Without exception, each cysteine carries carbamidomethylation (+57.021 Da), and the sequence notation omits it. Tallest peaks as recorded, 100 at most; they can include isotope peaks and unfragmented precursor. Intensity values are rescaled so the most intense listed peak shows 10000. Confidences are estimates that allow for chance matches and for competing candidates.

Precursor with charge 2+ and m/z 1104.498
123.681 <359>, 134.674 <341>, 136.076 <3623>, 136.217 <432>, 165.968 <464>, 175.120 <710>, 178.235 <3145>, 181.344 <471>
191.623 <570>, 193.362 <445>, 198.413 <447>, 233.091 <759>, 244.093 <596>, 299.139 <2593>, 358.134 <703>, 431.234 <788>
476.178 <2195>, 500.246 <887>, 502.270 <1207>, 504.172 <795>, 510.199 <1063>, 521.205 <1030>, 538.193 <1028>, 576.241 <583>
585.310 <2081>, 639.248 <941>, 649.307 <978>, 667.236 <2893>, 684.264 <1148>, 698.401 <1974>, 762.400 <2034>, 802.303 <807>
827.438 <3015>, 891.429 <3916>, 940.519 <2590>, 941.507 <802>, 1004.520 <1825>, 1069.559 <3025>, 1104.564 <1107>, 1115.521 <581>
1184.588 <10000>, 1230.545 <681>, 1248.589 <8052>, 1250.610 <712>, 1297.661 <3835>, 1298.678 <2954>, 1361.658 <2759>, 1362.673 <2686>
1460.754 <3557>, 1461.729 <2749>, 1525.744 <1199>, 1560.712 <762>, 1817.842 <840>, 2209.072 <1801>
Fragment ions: 175.120: y1 +R, 431.234: y3 +QQ, 502.270: y4 +A, 649.307: y5 +M(ox), 762.400: y6 +I, 891.429: y7 +E, 1004.520: y8 +I, 1248.589: y10 +DE, 1361.658: y11 +I, 684.264: b6, 585.310: y5-CH4SO, 827.438: y7-CH4SO, 940.519: y8-CH4SO, 1069.559: y9-CH4SO, 1184.588: y10-CH4SO, 538.193: b5-NH3, 667.236: b6-NH3, 299.139: a2, 358.134: int(GGNE), 136.076: imm. Y
Peptide call: YYGGNEYIDEIEIM(ox)AQQR
Confidence in the match: 99%
Chemical formula: C96H142N24O34S; Calculated monoisotopic mass: 2206.9841 Da; Share of listed intensity explained: 56%; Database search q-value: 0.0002; Protein: Serine hydroxymethyltransferase (LOC113491873, A0A7E5V9B9); Position in protein: 117-134; Neutral mass: 2206.981 Da

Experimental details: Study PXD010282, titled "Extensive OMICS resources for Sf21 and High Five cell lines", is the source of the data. Species in the dataset: Spodoptera frugiperda and Trichoplusia ni. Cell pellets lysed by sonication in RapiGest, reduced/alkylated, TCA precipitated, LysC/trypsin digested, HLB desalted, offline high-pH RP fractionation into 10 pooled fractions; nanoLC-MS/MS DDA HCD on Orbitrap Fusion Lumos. Proteolysis: trypsin. These are deconvoluted peaks, so an ion of higher charge, the precursor included, can appear at its 1+ m/z.